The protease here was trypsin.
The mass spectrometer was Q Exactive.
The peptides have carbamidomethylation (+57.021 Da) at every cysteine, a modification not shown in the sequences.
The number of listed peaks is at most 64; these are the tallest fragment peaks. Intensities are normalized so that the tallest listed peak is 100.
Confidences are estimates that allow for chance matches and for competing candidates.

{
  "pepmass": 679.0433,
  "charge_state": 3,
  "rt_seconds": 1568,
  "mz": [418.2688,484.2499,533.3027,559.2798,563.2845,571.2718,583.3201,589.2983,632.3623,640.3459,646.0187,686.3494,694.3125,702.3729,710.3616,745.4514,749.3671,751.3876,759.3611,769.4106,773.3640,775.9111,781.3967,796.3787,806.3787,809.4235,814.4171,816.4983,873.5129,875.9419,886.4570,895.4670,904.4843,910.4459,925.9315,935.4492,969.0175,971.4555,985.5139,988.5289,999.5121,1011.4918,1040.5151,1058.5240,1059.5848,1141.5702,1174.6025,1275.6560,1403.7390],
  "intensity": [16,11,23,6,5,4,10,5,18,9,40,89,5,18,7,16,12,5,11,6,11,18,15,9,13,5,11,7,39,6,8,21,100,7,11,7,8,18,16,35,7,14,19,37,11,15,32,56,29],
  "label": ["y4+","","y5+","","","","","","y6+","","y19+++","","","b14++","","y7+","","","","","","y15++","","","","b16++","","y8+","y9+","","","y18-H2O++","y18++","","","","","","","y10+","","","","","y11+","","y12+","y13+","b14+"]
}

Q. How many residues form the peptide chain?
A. A total of 20 residues.

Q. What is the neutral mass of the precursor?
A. Taking the proton mass 1.00728 off the m/z and then multiplying by 3 gives 2034.108 Da.

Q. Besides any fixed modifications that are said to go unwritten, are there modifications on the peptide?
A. Yes, as follows: deamidation on N11.

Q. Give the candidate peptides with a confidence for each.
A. VKGTVFKTDAN(deam)GALVDISAK
Assignment confidence: 99%